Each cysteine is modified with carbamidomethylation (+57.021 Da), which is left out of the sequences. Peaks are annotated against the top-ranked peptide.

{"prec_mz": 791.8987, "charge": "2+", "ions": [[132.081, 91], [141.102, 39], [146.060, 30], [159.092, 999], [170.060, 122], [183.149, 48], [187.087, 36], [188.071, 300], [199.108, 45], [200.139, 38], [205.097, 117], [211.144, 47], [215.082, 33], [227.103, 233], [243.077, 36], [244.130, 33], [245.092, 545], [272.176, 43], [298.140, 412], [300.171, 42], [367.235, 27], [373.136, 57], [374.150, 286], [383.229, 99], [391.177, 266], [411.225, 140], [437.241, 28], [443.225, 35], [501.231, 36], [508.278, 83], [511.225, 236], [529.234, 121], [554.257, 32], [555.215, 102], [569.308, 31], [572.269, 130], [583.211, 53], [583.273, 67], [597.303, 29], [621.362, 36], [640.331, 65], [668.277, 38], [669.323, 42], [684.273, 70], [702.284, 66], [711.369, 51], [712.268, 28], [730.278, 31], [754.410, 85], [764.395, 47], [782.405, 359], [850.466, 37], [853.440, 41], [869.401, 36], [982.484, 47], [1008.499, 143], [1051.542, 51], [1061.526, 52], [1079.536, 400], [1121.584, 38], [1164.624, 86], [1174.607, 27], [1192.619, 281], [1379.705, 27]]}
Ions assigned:
m/z 205.10: y1 +W
m/z 391.18: y2 +W
m/z 200.14: b2 +AK
m/z 443.23: b5 +GGE
m/z 572.27: b6 +E
m/z 669.32: b7 +P
m/z 782.41: b8 +L
m/z 1008.50: b10 +PE
m/z 1079.54: b11 +A
m/z 1192.62: b12 +I
m/z 187.09: y1-H2O
m/z 554.26: b6-H2O
m/z 764.40: b8-H2O
m/z 1061.53: b11-H2O
m/z 1174.61: b12-H2O
m/z 754.41: a8
m/z 1051.54: a11
m/z 1164.62: a12
m/z 183.15: int. PL-CO
m/z 199.11: int. EP-CO
m/z 211.14: int. PL
m/z 227.10: int. EP
m/z 272.18: int. IW-CO
m/z 298.14: int. PEA
m/z 300.17: int. IW
m/z 373.14: int. GGEE
m/z 411.23: int. LPEA
m/z 437.24: int. EPLP
m/z 508.28: int. PLPEA
m/z 597.30: int. PEAIW
m/z 621.36: int. PLPEAI
m/z 159.09: imm W
Best candidate: AKGGEEPLPEAIWW
Reliability: confident, 99%
Elemental formula: C75H107N17O21
Calculated monoisotopic mass: 1581.7827 Da
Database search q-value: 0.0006
Neutral mass: 1581.783 Da
Peptide ends: one end was not made by the enzyme

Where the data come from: The analysed material came from Caenorhabditis elegans. Digestion of the proteins employed chymotrypsin.